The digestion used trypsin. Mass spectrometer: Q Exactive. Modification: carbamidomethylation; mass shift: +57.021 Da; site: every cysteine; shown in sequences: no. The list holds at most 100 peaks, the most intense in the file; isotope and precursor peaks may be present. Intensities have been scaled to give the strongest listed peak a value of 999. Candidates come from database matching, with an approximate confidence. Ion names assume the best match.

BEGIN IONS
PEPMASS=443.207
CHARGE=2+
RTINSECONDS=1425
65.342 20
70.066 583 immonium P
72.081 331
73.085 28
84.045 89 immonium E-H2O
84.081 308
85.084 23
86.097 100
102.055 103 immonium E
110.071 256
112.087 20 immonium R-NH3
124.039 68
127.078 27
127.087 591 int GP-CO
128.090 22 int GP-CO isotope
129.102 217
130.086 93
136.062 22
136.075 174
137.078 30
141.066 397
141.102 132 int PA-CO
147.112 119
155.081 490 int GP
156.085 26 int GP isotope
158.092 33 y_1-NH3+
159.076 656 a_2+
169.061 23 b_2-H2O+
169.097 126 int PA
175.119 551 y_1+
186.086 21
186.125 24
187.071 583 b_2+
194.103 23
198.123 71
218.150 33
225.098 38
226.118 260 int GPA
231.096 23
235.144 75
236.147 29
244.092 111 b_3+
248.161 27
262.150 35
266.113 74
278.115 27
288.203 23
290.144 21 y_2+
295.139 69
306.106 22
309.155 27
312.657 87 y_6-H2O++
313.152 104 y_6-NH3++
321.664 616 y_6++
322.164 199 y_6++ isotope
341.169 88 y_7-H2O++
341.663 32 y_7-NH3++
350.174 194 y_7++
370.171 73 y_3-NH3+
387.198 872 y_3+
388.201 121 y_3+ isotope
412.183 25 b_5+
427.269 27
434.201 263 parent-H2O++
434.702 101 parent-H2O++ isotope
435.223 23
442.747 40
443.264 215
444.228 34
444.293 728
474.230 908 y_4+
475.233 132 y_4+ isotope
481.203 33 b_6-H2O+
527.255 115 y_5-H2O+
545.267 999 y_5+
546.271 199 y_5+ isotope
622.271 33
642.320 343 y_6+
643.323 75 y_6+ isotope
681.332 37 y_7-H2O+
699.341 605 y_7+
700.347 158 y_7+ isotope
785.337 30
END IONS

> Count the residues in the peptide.
9 amino acid residues.

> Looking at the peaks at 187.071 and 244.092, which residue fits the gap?
The observed gap, 57.021, agrees with the residue mass of glycine (G), 57.021.

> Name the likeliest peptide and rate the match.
{"GEGPASPDR": "confident, 99%"}

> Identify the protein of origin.
Neuronal cell adhesion molecule (NRCAM, F6V7H4, Macaca mulatta), residues 935 to 943.

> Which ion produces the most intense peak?
That peak, m/z 545.267, is y_5+: the last 5 residues (ASPDR), charge 1+.

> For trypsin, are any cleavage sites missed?
No, none.